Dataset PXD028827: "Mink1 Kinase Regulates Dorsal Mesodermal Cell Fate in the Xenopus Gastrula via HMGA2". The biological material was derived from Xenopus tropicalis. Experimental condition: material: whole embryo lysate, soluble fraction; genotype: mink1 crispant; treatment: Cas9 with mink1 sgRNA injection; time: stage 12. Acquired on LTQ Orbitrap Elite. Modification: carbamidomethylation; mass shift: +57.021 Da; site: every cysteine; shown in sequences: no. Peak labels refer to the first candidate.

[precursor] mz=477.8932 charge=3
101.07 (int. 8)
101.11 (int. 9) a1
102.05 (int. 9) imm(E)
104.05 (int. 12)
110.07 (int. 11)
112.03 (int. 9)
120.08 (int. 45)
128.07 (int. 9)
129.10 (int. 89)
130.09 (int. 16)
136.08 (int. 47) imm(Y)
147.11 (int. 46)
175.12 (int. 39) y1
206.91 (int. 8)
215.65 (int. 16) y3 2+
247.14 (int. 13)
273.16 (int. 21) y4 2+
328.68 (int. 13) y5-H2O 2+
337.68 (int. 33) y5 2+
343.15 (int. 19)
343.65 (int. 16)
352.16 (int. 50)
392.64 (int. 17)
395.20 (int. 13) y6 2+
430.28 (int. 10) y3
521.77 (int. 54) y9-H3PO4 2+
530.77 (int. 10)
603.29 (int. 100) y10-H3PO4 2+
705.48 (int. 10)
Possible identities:
1. KYS[Phospho]ALDEDRVR	0.99
Modified residues: phosphorylation on S3
Calculated mass: 1430.6555 Da
Precursor error: +1.6 ppm
Share of listed intensity explained: 48%
Precursor neutral mass: 1430.658 Da